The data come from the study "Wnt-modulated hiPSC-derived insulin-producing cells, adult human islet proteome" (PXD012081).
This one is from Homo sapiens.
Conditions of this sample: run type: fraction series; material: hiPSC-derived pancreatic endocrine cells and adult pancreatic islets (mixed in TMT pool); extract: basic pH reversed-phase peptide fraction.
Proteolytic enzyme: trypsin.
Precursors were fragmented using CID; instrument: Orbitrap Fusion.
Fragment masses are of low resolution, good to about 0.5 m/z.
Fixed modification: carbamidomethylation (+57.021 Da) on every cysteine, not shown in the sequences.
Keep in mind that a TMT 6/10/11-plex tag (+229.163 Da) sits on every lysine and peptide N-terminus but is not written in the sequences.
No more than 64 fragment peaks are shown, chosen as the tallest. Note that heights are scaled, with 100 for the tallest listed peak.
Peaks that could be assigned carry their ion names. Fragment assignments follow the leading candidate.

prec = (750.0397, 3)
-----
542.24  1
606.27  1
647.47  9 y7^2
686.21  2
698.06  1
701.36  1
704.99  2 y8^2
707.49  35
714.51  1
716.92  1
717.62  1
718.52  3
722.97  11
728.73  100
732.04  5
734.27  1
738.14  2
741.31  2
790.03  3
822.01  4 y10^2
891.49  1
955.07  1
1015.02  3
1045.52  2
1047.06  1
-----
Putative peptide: M[+15.9949]NDSM[+15.9949]DTSNKEEK
Posterior probability: 0.90
Lower-ranked matches: -
Mods: oxidation on M1 and oxidation on M5 | Chemical formula: C82[13C]12H157N20[15N]3O35S2 | Calculated mass: 2247.0967 Da | Explained intensity: 8% | Cleavages seen: 3 of 12 | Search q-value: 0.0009 | Source protein: Retinoblastoma-associated protein (RB1, P06400) | Species: Homo sapiens | Residues the ladder does not order: M1-D3, S4-M5, T7-K13